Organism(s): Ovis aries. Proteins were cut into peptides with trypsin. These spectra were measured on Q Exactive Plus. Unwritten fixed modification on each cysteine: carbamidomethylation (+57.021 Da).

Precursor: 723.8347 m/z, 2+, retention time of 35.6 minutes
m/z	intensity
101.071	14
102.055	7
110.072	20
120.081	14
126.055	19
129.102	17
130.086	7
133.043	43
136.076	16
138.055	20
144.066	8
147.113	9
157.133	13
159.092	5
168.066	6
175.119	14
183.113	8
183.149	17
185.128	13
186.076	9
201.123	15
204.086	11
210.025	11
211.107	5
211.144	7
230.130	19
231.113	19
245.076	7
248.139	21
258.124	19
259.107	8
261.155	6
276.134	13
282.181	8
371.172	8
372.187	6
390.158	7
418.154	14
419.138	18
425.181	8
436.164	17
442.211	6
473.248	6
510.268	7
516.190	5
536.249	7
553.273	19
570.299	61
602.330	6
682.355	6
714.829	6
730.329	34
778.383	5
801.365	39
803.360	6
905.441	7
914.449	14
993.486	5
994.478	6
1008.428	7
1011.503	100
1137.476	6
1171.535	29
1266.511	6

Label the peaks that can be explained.
175.12: y1 +R; 473.25: y4 +PNS; 570.30: y5 +P; 730.33: y6 +C; 801.37: y7 +A; 914.45: y8 +L; 1011.50: y9 +P; 1171.54: y10 +C; 276.13: b2 +QF; 436.16: b3 +C; 553.27: y5-17; 993.49: y9-18; 994.48: y9-17; 258.12: b2-18; 259.11: b2-17; 418.15: b3-18; 419.14: b3-17; 516.19: b4-17; 101.07: a1; 248.14: a2; 714.83: parent-18^2+; 157.13: int. LA-28; 183.15: int. PL-28; 185.13: int. LA; 211.14: int. PL; 282.18: int. PLA; 371.17: int. CPL; 442.21: int. CPLA; 120.08: immonium F; 133.04: immonium C(cam)

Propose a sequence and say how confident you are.
1. QFCPLACPPNSR	very high, 99%

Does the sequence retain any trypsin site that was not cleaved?
Missed cleavages: none.